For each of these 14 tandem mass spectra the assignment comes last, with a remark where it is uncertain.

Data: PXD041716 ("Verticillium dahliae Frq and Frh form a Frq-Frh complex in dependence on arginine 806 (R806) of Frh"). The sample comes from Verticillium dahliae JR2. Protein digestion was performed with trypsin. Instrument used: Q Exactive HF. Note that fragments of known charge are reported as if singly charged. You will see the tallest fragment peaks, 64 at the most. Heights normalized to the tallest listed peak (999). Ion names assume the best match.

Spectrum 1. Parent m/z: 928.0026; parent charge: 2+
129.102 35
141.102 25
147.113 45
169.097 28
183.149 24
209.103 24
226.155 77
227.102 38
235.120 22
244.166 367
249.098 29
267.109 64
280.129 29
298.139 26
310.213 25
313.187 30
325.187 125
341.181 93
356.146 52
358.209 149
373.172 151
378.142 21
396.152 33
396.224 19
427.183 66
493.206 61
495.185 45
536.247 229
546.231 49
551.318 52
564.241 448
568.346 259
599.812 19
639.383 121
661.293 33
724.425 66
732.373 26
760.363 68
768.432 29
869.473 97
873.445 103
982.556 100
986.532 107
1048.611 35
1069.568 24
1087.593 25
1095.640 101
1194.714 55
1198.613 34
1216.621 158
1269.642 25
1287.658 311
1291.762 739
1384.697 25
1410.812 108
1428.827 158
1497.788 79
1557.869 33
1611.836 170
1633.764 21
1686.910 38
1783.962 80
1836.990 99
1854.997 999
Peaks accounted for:
m/z 147.113: y1+ +K
m/z 244.166: y2+ +P
m/z 358.209: y3+ +N
m/z 568.346: y5+ +PI
m/z 639.383: y6+ +A
m/z 768.432: y7+ +E
m/z 869.473: y8+ +T
m/z 982.556: y9+ +L
m/z 1095.640: y10+ +L
m/z 1194.714: y11+ +V
m/z 1291.762: y12+ +P
m/z 1428.827: y13+ +H
m/z 1557.869: y14+ +E
m/z 1686.910: y15+ +E
m/z 1783.962: y16+ +P
m/z 169.097: b2+ +AP
m/z 298.139: b3+ +E
m/z 427.183: b4+ +E
m/z 564.241: b5+ +H
m/z 661.293: b6+ +P
m/z 760.363: b7+ +V
m/z 873.445: b8+ +L
m/z 986.532: b9+ +L
m/z 1216.621: b11+ +TE
m/z 1287.658: b12+ +A
m/z 1497.788: b14+ +PI
m/z 1611.836: b15+ +N
m/z 129.102: y1-H2O+
m/z 226.155: y2-H2O+
m/z 341.181: y3-NH3+
m/z 551.318: y5-NH3+
m/z 1410.812: y13-H2O+
m/z 280.129: b3-H2O+
m/z 546.231: b5-H2O+
m/z 1069.568: b10-H2O+
m/z 1198.613: b11-H2O+
m/z 599.812: b11-H2O++
m/z 1269.642: b12-H2O+
m/z 141.102: a2+
m/z 536.247: a5+
m/z 1854.997: prec+
m/z 227.102: int. PE
m/z 235.120: int. HP
m/z 249.098: int. EH-H2O
m/z 267.109: int. EH
m/z 310.213: int. PVL
m/z 325.187: int. PIN
m/z 356.146: int. PEE
m/z 378.142: int. EEH-H2O
m/z 396.152: int. EEH
m/z 396.224: int. APIN
m/z 493.206: int. PEEH
Peptide call: APEEHPVLLTEAPINPK
Estimated confidence: very high, 99%
Cleavage: one end was not made by the enzyme

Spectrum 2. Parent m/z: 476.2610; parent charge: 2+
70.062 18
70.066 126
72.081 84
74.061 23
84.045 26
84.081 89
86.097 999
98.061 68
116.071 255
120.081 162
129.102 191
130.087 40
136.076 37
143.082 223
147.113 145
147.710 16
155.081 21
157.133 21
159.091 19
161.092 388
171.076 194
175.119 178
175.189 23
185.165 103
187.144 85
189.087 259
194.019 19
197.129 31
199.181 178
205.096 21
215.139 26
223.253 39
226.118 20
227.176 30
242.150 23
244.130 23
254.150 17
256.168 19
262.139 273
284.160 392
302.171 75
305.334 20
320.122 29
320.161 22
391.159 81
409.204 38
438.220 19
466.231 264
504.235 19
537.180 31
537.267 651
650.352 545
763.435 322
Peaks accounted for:
m/z 147.113: y1+ +K
m/z 262.139: y2+ +D
m/z 409.204: y3+ +F
m/z 466.231: y4+ +G
m/z 537.267: y5+ +A
m/z 650.352: y6+ +L
m/z 763.435: y7+ +L
m/z 189.087: b2+ +ST
m/z 302.171: b3+ +L
m/z 129.102: y1-H2O+
m/z 130.087: y1-NH3+
m/z 244.130: y2-H2O+
m/z 171.076: b2-H2O+
m/z 284.160: b3-H2O+
m/z 161.092: a2+
m/z 187.144: int. TL-CO
m/z 197.129: int. TL-H2O
m/z 199.181: int. LL-CO
m/z 205.096: int. GF
m/z 215.139: int. TL
m/z 227.176: int. LL
m/z 242.150: int. LAG
m/z 320.122: int. GFD
m/z 391.159: int. AGFD
m/z 74.061: imm T
m/z 84.081: imm K-NH3
m/z 86.097: imm L/I
m/z 120.081: imm F
Peptide call: STLLAGFDK
Estimated confidence: very high, 99%
From protein: Acyl carrier protein (BJF96_g8244, A0A2J8DNK9) | Cleavage: one end was not made by the enzyme

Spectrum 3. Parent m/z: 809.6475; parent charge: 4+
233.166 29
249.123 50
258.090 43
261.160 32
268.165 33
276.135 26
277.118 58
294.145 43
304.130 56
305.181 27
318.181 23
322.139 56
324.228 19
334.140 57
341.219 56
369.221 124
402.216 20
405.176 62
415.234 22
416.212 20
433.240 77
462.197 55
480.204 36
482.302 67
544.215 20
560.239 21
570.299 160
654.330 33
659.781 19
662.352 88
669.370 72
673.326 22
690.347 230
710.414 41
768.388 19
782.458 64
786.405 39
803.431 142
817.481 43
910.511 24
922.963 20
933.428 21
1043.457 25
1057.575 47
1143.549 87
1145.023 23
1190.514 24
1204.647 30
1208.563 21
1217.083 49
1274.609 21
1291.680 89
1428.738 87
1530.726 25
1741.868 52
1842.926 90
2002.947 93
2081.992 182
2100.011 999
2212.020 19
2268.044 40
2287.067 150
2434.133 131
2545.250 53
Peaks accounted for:
m/z 305.181: y3+ +GTK
m/z 433.240: y4+ +Q
m/z 570.299: y5+ +H
m/z 669.370: y6+ +V
m/z 782.458: y7+ +L
m/z 910.511: y8+ +Q
m/z 1057.575: y9+ +F
m/z 1204.647: y10+ +F
m/z 402.216: y10+++
m/z 1291.680: y11+ +S
m/z 1428.738: y12+ +H
m/z 1741.868: y15+ +NAQ
m/z 1842.926: y16+ +T
m/z 2002.947: y17+ +C[+57.0215]
m/z 2100.011: y18+ +P
m/z 1143.549: y20++ +GE
m/z 1217.083: y21++ +F
m/z 322.139: b2+ +[+57.0215]-YT
m/z 480.204: b4+ +TG
m/z 690.347: b6+ +PI
m/z 803.431: b7+ +L
m/z 415.234: y4-H2O+
m/z 416.212: y4-NH3+
m/z 2081.992: y18-H2O+
m/z 2212.020: y19-NH3+
m/z 2268.044: y20-H2O+
m/z 1208.563: y21-NH3++
m/z 304.130: b2-H2O+
m/z 405.176: b3-H2O+
m/z 462.197: b4-H2O+
m/z 294.145: a2+
m/z 662.352: a6+
m/z 233.166: int. LF-CO
m/z 258.090: int. PC[+57.0215]
m/z 261.160: int. LF
m/z 268.165: int. GPI
m/z 276.135: int. FQ
m/z 318.181: int. LFG
m/z 324.228: int. PIL
m/z 334.140: int. FGE
m/z 341.219: int. QLV
m/z 544.215: int. PC[+57.0215]TNA
Peptide call: [+57.0215]-YTTGPILFGEPC[+57.0215]TNAQHSFFQLVHQGTK
Estimated confidence: moderate, 70%

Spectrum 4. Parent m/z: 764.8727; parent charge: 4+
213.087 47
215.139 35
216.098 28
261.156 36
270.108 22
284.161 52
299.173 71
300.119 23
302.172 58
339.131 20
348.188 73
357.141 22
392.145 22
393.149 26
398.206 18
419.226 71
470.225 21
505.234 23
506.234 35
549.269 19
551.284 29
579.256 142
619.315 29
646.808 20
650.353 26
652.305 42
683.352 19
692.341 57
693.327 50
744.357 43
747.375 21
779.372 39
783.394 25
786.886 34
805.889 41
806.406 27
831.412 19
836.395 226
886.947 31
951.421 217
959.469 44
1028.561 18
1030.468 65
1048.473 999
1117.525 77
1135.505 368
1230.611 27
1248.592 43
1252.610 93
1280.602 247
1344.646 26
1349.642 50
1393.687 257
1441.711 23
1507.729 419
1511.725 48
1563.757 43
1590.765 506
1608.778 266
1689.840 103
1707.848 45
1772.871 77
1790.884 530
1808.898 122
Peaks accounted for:
m/z 261.156: y3+ +GGK
m/z 348.188: y4+ +S
m/z 419.226: y5+ +A
m/z 579.256: y6+ +C[+57.0215]
m/z 692.341: y7+ +L
m/z 779.372: y8+ +S
m/z 836.395: y9+ +G
m/z 951.421: y10+ +D
m/z 1048.473: y11+ +P
m/z 1135.505: y12+ +S
m/z 1248.592: y13+ +I
m/z 1349.642: y14+ +T
m/z 299.173: b2+ +[+57.0215]-LQ
m/z 652.305: b5+ +TDH
m/z 959.469: b8+ +IGH
m/z 1280.602: b11+ +TGY
m/z 1393.687: b12+ +I
m/z 1507.729: b13+ +N
m/z 1608.778: b14+ +T
m/z 1707.848: b15+ +V
m/z 1808.898: b16+ +T
m/z 1030.468: y11-H2O+
m/z 747.375: b6-H2O+
m/z 1590.765: b14-H2O+
m/z 1689.840: b15-H2O+
m/z 1790.884: b16-H2O+
m/z 1230.611: b23-H2O++
m/z 1252.610: a11+
m/z 213.087: int. PD
m/z 215.139: int. TI
m/z 216.098: int. NT
m/z 270.108: int. PDG
m/z 284.161: int. TVT-H2O
m/z 300.119: int. SPD
m/z 302.172: int. TVT
m/z 357.141: int. SPDG
m/z 470.225: int. PDGSL
Peptide call: [+57.0215]-LQTDHIGHTGYINTVTISPDGSLC[+57.0215]ASGGK
Estimated confidence: moderate, 75%

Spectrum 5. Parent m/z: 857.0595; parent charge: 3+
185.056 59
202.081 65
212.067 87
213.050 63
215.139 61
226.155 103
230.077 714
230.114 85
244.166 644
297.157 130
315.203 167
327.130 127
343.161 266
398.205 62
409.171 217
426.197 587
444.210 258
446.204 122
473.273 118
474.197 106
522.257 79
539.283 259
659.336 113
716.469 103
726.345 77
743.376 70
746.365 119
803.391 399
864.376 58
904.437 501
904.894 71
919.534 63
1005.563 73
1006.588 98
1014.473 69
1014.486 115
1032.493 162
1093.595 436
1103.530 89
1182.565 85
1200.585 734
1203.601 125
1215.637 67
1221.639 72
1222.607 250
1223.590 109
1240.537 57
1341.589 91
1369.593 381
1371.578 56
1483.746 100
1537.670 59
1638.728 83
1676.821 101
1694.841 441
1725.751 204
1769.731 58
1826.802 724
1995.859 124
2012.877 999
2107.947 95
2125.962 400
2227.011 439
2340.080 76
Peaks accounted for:
m/z 244.166: y2+ +PK
m/z 315.203: y3+ +A
m/z 473.273: y5+ +SA
m/z 659.336: y7+ +GE
m/z 746.365: y8+ +S
m/z 803.391: y9+ +G
m/z 904.437: y10+ +T
m/z 1032.493: y11+ +Q
m/z 1103.530: y12+ +A
m/z 1200.585: y13+ +P
m/z 1638.728: y17+
m/z 1725.751: y18+ +S
m/z 1826.802: y19+ +T
m/z 2012.877: y20+ +W
m/z 2125.962: y21+ +L
m/z 2227.011: y22+ +T
m/z 2340.080: y23+ +L
m/z 230.077: b2+ +DN
m/z 343.161: b3+ +L
m/z 444.210: b4+ +T
m/z 743.376: b6+ +LW
m/z 1369.593: b12+
m/z 1537.670: b14+ +PA
m/z 226.155: y2-H2O+
m/z 1014.486: y11-H2O+
m/z 1182.565: y13-H2O+
m/z 904.894: y19-H2O++
m/z 1995.859: y20-NH3+
m/z 2107.947: y21-H2O+
m/z 212.067: b2-H2O+
m/z 213.050: b2-NH3+
m/z 426.197: b4-H2O+
m/z 539.283: b5-H2O+
m/z 726.345: b6-NH3+
m/z 202.081: a2+
m/z 1341.589: a12+
m/z 215.139: int. LT
m/z 230.114: int. QT
m/z 297.157: int. PAQ
m/z 398.205: int. PAQT
Peptide call: DNLTLWTSSEAEPAQTGSGESAAPK and a sodium ion in place of a proton (+21.982 Da), position not fixed by the fragments
Estimated confidence: high, 90%
From protein: 14-3-3 domain-containing protein (BJF96_g4740, A0A444S428)

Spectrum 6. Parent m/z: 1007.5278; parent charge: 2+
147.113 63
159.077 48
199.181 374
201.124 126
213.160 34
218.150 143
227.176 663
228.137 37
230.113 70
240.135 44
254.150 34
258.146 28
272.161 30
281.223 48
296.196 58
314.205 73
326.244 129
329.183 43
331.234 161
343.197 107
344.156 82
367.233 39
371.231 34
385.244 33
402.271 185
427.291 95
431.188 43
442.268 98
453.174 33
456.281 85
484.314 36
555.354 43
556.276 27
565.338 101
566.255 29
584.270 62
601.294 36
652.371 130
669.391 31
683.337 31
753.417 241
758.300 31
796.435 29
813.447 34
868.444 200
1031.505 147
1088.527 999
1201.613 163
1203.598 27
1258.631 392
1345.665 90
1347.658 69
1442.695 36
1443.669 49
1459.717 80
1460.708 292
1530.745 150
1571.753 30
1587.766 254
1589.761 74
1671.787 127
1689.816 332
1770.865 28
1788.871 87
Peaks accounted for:
m/z 147.113: y1+ +K
m/z 218.150: y2+ +A
m/z 331.234: y3+ +L
m/z 402.271: y4+ +A
m/z 565.338: y5+ +Y
m/z 652.371: y6+ +S
m/z 753.417: y7+ +T
m/z 868.444: y8+ +D
m/z 1031.505: y9+ +Y
m/z 1088.527: y10+ +G
m/z 1201.613: y11+ +I
m/z 1258.631: y12+ +G
m/z 1345.665: y13+ +S
m/z 1459.717: y14+ +N
m/z 1530.745: y15+ +A
m/z 1587.766: y16+ +G
m/z 227.176: b2+ +IL
m/z 326.244: b3+ +V
m/z 427.291: b4+ +T
m/z 484.314: b5+ +G
m/z 555.354: b6+ +A
m/z 669.391: b7+ +N
m/z 813.447: b9+ +SG
m/z 201.124: y2-NH3+
m/z 314.205: y3-NH3+
m/z 385.244: y4-NH3+
m/z 1671.787: y17-NH3+
m/z 1770.865: y18-NH3+
m/z 199.181: a2+
m/z 159.077: int. TG
m/z 213.160: int. LV
m/z 228.137: int. GIG
m/z 230.113: int. TGA
m/z 240.135: int. VTG-H2O
m/z 258.146: int. VTG
m/z 329.183: int. VTGA
m/z 344.156: int. TGAN
m/z 371.231: int. LVTG
Peptide call: ILVTGANSGIGYDTSYALAK
Estimated confidence: very high, 99%
From protein: Short chain dehydrogenase (BJF96_g10302, A0AA45AH17) | Cleavage: one end was not made by the enzyme

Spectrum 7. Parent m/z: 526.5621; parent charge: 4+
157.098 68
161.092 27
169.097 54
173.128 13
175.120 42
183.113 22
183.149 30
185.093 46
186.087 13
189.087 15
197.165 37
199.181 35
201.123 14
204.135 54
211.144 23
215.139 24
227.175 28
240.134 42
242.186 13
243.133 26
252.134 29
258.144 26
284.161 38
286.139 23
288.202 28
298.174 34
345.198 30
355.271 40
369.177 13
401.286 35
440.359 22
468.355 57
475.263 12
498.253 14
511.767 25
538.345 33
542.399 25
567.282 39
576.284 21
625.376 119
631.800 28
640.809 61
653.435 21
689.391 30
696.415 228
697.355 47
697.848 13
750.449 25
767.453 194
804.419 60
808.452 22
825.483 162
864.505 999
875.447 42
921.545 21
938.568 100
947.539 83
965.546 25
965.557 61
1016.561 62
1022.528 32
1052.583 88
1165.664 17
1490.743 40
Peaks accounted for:
m/z 175.120: y1+ +R
m/z 288.202: y2+ +I
m/z 401.286: y3+ +I
m/z 538.345: y4+ +H
m/z 625.376: y5+ +S
m/z 696.415: y6+ +A
m/z 767.453: y7+ +A
m/z 864.505: y8+ +P
m/z 965.557: y9+ +T
m/z 1052.583: y10+ +S
m/z 1165.664: y11+ +L
m/z 242.186: b2+ +KL
m/z 355.271: b3+ +L
m/z 468.355: b4+ +I
m/z 653.435: b6+ +GQ
m/z 825.483: b8+ +N[+0.9840]G
m/z 938.568: b9+ +I
m/z 947.539: y9-H2O+
m/z 750.449: b7-H2O+
m/z 808.452: b8-NH3+
m/z 921.545: b9-NH3+
m/z 440.359: a4+
m/z 161.092: int. ST-CO
m/z 169.097: int. PA
m/z 173.128: int. LS-CO
m/z 183.113: int. LS-H2O
m/z 186.087: int. GQ
m/z 189.087: int. ST
m/z 199.181: int. LL-CO
m/z 201.123: int. LS
m/z 227.175: int. LL
m/z 240.134: int. PAA
m/z 286.139: int. N[+0.9840]GI
Peptide call: KLLIGQN[+0.9840]GILSTPAASHIIR
Estimated confidence: high, 90%
From protein: Phosphoglucomutase (BJF96_g7742, A0A2J8FEV0)

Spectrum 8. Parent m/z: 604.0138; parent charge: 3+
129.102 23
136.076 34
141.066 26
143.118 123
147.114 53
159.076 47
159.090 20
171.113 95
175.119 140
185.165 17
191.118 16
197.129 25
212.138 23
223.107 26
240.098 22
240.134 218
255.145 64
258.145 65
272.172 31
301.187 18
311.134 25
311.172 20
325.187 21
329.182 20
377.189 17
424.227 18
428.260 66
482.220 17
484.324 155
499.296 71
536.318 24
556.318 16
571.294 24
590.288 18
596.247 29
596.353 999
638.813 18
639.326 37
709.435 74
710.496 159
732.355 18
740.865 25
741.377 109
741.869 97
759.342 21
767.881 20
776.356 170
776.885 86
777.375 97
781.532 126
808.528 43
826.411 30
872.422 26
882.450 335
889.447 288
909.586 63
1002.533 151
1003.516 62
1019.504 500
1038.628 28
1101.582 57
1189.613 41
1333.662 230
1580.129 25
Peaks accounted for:
m/z 175.119: y1+ +R
m/z 272.172: y2+ +P
m/z 428.260: y4+ +GV
m/z 499.296: y5+ +A
m/z 596.353: y6+ +P
m/z 709.435: y7+ +I
m/z 590.288: b5+
m/z 776.356: b7+ +AD
m/z 889.447: b8+ +I
m/z 1002.533: b9+ +I
m/z 1101.582: b10+ +V
m/z 255.145: y2-NH3+
m/z 759.342: b7-NH3+
m/z 872.422: b8-NH3+
m/z 325.187: int. PAGV
Peptide call: [+57.0215]-AAFKDADIIVIPAGVPR
Estimated confidence: low, 60%
Alternative assignments: AAFK[+57.0215]DADIIVIPAGVPR [very low, 5%]

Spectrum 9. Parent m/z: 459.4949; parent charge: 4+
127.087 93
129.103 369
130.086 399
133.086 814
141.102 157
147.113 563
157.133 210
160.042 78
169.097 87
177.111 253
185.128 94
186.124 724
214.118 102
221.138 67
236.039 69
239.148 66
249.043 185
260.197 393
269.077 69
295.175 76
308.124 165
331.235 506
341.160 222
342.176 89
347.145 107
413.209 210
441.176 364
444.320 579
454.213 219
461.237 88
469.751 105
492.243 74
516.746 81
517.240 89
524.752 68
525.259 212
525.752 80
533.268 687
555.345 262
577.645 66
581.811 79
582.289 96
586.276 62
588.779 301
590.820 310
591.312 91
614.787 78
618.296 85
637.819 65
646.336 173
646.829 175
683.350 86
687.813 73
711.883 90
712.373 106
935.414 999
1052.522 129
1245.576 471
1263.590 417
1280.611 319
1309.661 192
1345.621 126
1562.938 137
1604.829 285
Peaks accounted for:
m/z 147.113: y1+ +K
m/z 260.197: y2+ +L
m/z 331.235: y3+ +A
m/z 444.320: y4+ +L
m/z 590.820: y10++
m/z 1309.661: y11+ +E
m/z 711.883: y12++ +L
m/z 214.118: b2+ +NV
m/z 342.176: b3+ +Q
m/z 413.209: b4+ +A
m/z 935.414: b8+
m/z 1263.590: b11+ +LQS
m/z 129.103: y1-H2O+
m/z 130.086: y1-NH3+
m/z 555.345: y5-NH3+
m/z 525.259: y9-H2O++
m/z 525.752: y9-NH3++
m/z 581.811: y10-H2O++
m/z 646.336: y11-H2O++
m/z 646.829: y11-NH3++
m/z 1604.829: y14-NH3+
m/z 1245.576: b11-H2O+
m/z 186.124: a2+
m/z 157.133: int. AL-CO
m/z 185.128: int. AL
Peptide call: NVQALEIELQSQLALK with a calcium ion in place of two protons (+37.947 Da) (unlocalised)
Estimated confidence: high, 90%
From protein: Keratin, type I cytoskeletal 10 (KRT10, P13645)

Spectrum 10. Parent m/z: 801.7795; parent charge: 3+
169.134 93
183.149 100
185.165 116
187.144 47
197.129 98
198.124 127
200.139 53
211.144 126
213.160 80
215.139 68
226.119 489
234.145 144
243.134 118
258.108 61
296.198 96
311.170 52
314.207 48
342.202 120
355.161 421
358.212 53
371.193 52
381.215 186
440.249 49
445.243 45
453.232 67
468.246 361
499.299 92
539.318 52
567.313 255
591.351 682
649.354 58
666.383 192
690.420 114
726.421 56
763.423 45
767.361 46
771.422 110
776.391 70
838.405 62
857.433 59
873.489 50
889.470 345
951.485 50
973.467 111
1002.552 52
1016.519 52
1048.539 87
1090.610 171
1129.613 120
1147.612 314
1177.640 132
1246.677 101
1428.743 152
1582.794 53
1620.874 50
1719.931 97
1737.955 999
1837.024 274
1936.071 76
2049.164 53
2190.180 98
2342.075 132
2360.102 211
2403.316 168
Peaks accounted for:
m/z 234.145: y2+ +SK
m/z 381.215: y3+ +F
m/z 591.351: y5+ +PL
m/z 690.420: y6+ +V
m/z 1090.610: y10+
m/z 1177.640: y11+ +S
m/z 1428.743: y14+ +GGH
m/z 771.422: y15++ +I
m/z 1737.955: y17+ +PV
m/z 1837.024: y18+ +V
m/z 2049.164: y20+ +LV
m/z 226.119: b2+ +PQ
m/z 355.161: b3+ +E
m/z 468.246: b4+ +L
m/z 567.313: b5+ +V
m/z 666.383: b6+ +V
m/z 1719.931: y17-H2O+
m/z 649.354: b6-NH3+
m/z 198.124: a2+
m/z 440.249: a4+
m/z 539.318: a5+
m/z 2403.316: prec+
m/z 169.134: int. VP-CO
m/z 183.149: int. PL-CO
m/z 185.165: int. LV-CO
m/z 187.144: int. TI-CO
m/z 197.129: int. VP
m/z 211.144: int. PL
m/z 213.160: int. LV
m/z 215.139: int. TI
m/z 243.134: int. EL
m/z 258.108: int. QE
m/z 296.198: int. VVP
m/z 314.207: int. TIV
m/z 342.202: int. ELV
m/z 358.212: int. PLF
m/z 371.193: int. QEL
m/z 445.243: int. PLFS
Peptide call: PQELVVPVIGGHSGETIVPLFSK
Estimated confidence: very high, 99%
Cleavage: one end was not made by the enzyme

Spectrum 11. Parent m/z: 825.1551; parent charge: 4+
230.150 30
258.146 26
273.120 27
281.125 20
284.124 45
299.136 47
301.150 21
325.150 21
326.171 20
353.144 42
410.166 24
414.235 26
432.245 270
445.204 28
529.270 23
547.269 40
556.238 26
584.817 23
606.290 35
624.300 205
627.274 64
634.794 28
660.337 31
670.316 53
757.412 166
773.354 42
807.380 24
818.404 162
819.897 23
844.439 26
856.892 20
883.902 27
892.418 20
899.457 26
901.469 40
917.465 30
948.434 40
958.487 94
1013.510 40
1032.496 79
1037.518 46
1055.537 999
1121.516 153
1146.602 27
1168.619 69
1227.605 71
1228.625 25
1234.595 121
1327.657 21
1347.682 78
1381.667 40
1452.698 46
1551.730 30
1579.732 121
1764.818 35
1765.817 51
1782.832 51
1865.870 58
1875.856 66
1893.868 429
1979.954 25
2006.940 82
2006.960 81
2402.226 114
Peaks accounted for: no assignments
Peptide call: no peptide assigned

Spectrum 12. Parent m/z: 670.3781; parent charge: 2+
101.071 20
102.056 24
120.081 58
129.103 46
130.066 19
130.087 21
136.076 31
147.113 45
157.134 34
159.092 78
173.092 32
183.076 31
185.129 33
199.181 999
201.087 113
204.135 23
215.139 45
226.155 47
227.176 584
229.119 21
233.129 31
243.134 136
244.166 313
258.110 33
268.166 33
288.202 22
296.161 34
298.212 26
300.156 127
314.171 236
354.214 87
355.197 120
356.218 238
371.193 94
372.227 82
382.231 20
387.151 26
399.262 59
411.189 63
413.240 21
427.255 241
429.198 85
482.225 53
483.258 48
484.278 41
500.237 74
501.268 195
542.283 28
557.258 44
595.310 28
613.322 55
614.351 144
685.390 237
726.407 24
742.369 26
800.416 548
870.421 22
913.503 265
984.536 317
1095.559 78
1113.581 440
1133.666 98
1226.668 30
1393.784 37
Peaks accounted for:
m/z 147.113: y1+ +K
m/z 244.166: y2+ +P
m/z 372.227: y3+ +Q
m/z 501.268: y4+ +E
m/z 614.351: y5+ +I
m/z 685.390: y6+ +A
m/z 800.416: y7+ +D
m/z 913.503: y8+ +I
m/z 984.536: y9+ +A
m/z 1113.581: y10+ +E
m/z 1226.668: y11+ +L
m/z 227.176: b2+ +LL
m/z 356.218: b3+ +E
m/z 427.255: b4+ +A
m/z 726.407: b7+ +IDA
m/z 129.103: y1-H2O+
m/z 130.087: y1-NH3+
m/z 226.155: y2-H2O+
m/z 354.214: y3-H2O+
m/z 355.197: y3-NH3+
m/z 483.258: y4-H2O+
m/z 199.181: a2+
m/z 399.262: a4+
m/z 157.134: int. AI-CO
m/z 173.092: int. EA-CO
m/z 183.076: int. EA-H2O
m/z 185.129: int. AI
m/z 201.087: int. EA
m/z 215.139: int. LE-CO
m/z 229.119: int. ID
m/z 243.134: int. LE
m/z 258.110: int. EQ
m/z 296.161: int. LEA-H2O
m/z 300.156: int. AID
m/z 314.171: int. LEA
m/z 371.193: int. IEQ
m/z 413.240: int. IDAI
m/z 429.198: int. EAID
m/z 101.071: imm Q
m/z 102.056: imm E
Peptide call: LLEAIDAIEQPK
Estimated confidence: very high, 99%
Cleavage: one end was not made by the enzyme

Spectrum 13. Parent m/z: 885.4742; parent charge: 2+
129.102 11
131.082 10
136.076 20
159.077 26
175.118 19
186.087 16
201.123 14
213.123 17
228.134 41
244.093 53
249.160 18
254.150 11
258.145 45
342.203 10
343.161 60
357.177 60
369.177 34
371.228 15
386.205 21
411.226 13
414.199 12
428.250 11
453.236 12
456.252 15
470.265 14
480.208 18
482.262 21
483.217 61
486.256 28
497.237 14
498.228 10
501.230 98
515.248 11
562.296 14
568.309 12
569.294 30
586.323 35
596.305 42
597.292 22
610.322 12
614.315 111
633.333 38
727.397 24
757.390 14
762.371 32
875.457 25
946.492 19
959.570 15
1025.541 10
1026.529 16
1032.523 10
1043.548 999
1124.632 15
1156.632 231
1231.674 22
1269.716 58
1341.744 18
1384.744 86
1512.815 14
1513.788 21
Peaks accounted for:
m/z 175.118: y1+ +R
m/z 562.296: y5+
m/z 633.333: y6+ +A
m/z 762.371: y7+ +E
m/z 875.457: y8+ +L
m/z 946.492: y9+ +A
m/z 1043.548: y10+ +P
m/z 1156.632: y11+ +I
m/z 1269.716: y12+ +I
m/z 1384.744: y13+ +D
m/z 1512.815: y14+ +Q
m/z 159.077: b2+ +SA
m/z 258.145: b3+ +V
m/z 386.205: b4+ +Q
m/z 501.230: b5+ +D
m/z 614.315: b6+ +I
m/z 727.397: b7+ +I
m/z 1025.541: y10-H2O+
m/z 1026.529: y10-NH3+
m/z 369.177: b4-NH3+
m/z 483.217: b5-H2O+
m/z 596.305: b6-H2O+
m/z 597.292: b6-NH3+
m/z 131.082: a2+
m/z 586.323: a6+
m/z 228.134: int. VQ
m/z 244.093: int. QD
m/z 342.203: int. DII
m/z 343.161: int. VQD
m/z 357.177: int. QDI
m/z 411.226: int. PALE
m/z 414.199: int. AVQD
m/z 482.262: int. PALEA
m/z 569.294: int. PALEAS
Peptide call: SAVQDIIPALEASTQAR
Estimated confidence: very high, 99%
Cleavage: one end was not made by the enzyme

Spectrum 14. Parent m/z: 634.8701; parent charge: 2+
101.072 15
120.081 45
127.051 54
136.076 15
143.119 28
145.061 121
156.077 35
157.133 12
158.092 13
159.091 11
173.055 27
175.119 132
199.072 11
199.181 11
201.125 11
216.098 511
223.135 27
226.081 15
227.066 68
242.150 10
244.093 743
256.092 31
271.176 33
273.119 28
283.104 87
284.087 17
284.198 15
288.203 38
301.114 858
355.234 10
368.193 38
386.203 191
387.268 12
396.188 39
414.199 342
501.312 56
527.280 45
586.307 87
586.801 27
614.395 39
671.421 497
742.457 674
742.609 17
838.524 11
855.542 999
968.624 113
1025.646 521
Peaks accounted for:
m/z 175.119: y1+ +R
m/z 288.203: y2+ +L
m/z 387.268: y3+ +V
m/z 501.312: y4+ +N
m/z 614.395: y5+ +L
m/z 671.421: y6+ +G
m/z 742.457: y7+ +A
m/z 855.542: y8+ +I
m/z 968.624: y9+ +I
m/z 1025.646: y10+ +G
m/z 173.055: b1+ +[+57.0215]-D
m/z 244.093: b2+ +A
m/z 301.114: b3+ +G
m/z 414.199: b4+ +I
m/z 527.280: b5+ +I
m/z 158.092: y1-NH3+
m/z 271.176: y2-NH3+
m/z 226.081: b2-H2O+
m/z 283.104: b3-H2O+
m/z 396.188: b4-H2O+
m/z 145.061: a1+
m/z 216.098: a2+
m/z 273.119: a3+
m/z 386.203: a4+
m/z 242.150: int. AGI
m/z 284.198: int. GII
m/z 355.234: int. AGII
Peptide call: [+57.0215]-DAGIIAGLNVLR
Estimated confidence: very low, 35%
Alternative assignments: [+57.0215]-DAGLIAGLNVLR [very low, 35%]; D[+57.0215]AGIIAGLNVLR [very low, 10%]